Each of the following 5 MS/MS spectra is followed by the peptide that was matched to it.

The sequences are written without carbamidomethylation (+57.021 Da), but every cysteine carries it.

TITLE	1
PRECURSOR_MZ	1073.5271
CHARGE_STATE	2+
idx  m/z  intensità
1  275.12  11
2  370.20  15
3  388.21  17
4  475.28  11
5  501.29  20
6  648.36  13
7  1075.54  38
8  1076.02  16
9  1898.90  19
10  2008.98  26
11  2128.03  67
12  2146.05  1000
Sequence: HHLLFTFYHVSCEINTK (90%)
Fragment ions:
- 2146.05: p
- 2008.98: y16
- 501.29: b4
- 1898.90: b15
- 388.21: b3
- 370.20: b3-H2O
- 648.36: b5
- 275.12: b2
- 475.28: y4

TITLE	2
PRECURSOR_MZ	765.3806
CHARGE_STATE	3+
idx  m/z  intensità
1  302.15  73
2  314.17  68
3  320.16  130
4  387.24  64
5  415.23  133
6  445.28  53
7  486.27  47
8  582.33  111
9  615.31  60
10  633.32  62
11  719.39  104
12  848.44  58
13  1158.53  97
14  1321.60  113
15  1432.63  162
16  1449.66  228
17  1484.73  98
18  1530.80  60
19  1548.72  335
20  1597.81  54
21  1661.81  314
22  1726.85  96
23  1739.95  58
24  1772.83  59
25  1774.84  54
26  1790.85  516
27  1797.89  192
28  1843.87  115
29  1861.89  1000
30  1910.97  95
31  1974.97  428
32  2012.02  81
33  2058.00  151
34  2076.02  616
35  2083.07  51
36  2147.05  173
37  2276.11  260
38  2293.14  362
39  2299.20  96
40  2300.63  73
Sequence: FATLAELVQYYM[Oxidation]EHHGQLK (99%)
Fragment ions:
- 1861.89: y15
- 2076.02: y17
- 1790.85: y14
- 1974.97: y16
- 1548.72: y12
- 1661.81: y13
- 1449.66: y11
- 1797.89: y15-CH4SO
- 2147.05: y18
- 1432.63: y11-NH3
- 2058.00: y17-H2O
- 415.23: b4-H2O
- 320.16: b3
- 1843.87: y15-H2O
- 1321.60: y10
- 582.33: y5
- 719.39: y6
- 1484.73: y12-CH4SO
- 1158.53: y9
- 1726.85: y14-CH4SO
- 1910.97: y16-CH4SO
- 2012.02: y17-CH4SO
- 302.15: b3-H2O
- 314.17: int. LAE
- 633.32: b6
- 615.31: b6-H2O
- 1772.83: y14-H2O
- 848.44: y7
- 1597.81: y13-CH4SO
- 445.28: y4
- 2083.07: y18-CH4SO
- 486.27: b5-H2O

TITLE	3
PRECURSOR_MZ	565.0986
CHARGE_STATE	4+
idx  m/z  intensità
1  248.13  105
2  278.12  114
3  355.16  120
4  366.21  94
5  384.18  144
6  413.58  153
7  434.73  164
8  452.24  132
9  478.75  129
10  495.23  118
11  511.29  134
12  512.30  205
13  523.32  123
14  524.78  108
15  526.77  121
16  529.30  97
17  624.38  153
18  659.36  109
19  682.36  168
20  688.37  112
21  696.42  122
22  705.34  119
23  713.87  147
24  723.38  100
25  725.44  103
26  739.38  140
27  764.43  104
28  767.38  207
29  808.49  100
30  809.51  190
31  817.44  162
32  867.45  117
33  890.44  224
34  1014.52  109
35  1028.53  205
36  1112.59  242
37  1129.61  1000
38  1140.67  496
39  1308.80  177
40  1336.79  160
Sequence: M[Oxidation]VHRFLKLVPVLLAIVQHK (90%)
Fragment ions:
- 1140.67: b9
- 512.30: b8-H2O^2
- 1308.80: a11
- 1336.79: b11
- 624.38: y5
- 511.29: y4
- 725.44: b12^2
- 808.49: y7

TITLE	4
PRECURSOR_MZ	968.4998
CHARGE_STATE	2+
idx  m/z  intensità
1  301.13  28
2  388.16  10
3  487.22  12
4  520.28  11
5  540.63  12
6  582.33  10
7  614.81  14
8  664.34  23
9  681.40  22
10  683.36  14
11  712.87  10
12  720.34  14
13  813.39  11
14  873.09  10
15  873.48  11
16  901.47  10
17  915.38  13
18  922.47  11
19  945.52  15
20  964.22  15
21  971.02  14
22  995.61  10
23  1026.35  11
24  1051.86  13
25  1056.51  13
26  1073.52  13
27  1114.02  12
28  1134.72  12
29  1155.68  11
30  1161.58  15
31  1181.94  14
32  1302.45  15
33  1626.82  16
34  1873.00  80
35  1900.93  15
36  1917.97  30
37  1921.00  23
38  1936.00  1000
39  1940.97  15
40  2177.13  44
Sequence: HYSVTLPTVSHSGFLYK (90%)
Fragment ions:
- 1936.00: p
- 301.13: b2
- 1626.82: b15
- 683.36: b6-H2O
- 487.22: b4
- 388.16: b3

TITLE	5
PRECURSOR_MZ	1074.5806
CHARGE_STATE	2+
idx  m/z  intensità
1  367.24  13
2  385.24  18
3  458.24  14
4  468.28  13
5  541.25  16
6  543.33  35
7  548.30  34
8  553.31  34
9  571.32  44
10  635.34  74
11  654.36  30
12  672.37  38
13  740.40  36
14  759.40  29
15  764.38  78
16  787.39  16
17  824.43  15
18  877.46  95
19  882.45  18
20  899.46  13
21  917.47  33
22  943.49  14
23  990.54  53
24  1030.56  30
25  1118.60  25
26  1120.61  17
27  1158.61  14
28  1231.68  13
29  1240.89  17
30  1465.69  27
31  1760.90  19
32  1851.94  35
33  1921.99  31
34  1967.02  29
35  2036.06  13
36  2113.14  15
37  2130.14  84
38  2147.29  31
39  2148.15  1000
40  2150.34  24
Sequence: ILASWTSSAIQILESGSSGLK (99%)
Fragment ions:
- 2148.15: p
- 877.46: y9
- 764.38: y8
- 635.34: y7
- 990.54: y10
- 571.32: b5
- 672.37: b6
- 543.33: a5
- 548.30: y6
- 553.31: b5-H2O
- 917.47: b9
- 1921.99: y19
- 1030.56: b10
- 654.36: b6-H2O
- 759.40: b7
- 1118.60: y11
- 385.24: b4
- 882.45: y17^2
- 458.24: int. LASW
- 1158.61: b11
- 367.24: b4-H2O
- 899.46: b9-H2O
- 1231.68: y12

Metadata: The specimen is from Mus musculus. Digested with trypsin. The experiment used timsTOF Pro as its mass spectrometer. Multiply charged fragments may be listed at their singly charged m/z, since the data were charge-deconvoluted.